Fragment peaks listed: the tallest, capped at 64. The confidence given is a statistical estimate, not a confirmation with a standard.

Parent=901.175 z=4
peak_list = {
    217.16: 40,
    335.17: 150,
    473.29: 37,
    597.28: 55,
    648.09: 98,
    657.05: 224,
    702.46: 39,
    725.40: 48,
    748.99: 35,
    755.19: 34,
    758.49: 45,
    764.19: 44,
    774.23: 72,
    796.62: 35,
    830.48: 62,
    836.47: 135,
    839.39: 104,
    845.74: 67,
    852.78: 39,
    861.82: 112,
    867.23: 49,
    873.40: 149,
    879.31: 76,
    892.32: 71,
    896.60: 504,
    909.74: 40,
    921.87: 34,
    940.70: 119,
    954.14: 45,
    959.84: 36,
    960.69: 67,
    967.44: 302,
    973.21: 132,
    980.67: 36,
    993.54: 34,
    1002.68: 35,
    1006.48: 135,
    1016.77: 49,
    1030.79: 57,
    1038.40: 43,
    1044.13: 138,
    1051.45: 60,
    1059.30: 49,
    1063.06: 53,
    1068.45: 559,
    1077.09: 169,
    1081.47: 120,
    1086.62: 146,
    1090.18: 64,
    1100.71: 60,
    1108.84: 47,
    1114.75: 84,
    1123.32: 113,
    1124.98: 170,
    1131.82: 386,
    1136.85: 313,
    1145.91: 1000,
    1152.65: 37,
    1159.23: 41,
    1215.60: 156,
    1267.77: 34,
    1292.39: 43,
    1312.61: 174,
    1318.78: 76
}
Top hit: ETLELVGYDFDRGRLDVSSHPFTAGNQFDC(+57.02)R (99%)
Intensity explained: 55% | Bond coverage: 13 of 30 | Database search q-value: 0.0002 | Observed mass: 3600.671 Da
Peaks accounted for:
* 335.17 = y_2+
* 597.28 = y_4+
* 839.39 = y_6+
* 967.44 = y_8+
* 1068.45 = y_9+
* 1215.60 = y_10+
* 1312.61 = y_11+
* 657.05 = y_11++
* 973.21 = y_25+++
* 1006.48 = y_26+++
* 1044.13 = y_27+++
* 1124.98 = y_29+++
* 473.29 = b_4+
* 940.70 = b_16++
* 1077.09 = b_19++
* 1145.91 = b_20++
* 1267.77 = b_22++
* 1051.45 = y_9-NH3+
* 1136.85 = b_20-H2O++
* 861.82 = y_15++ or y_22+++

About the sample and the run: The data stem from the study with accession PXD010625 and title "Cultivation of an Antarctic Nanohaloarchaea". Recorded for this sample: run type: fraction series; organism: Candidatus Nanohaloarchaeum antarcticus with Halorubrum lacusprofundi (enrichment co-culture); material: cells (whole cell protein extract); extract: SDS-PAGE gel slice, in-gel trypsin digest; fraction: gel slice 52-95 kDa. The protein sample was treated with trypsin for digestion. The spectra were recorded on Orbitrap Fusion Lumos. Fragment m/z values are accurate only to about 0.5.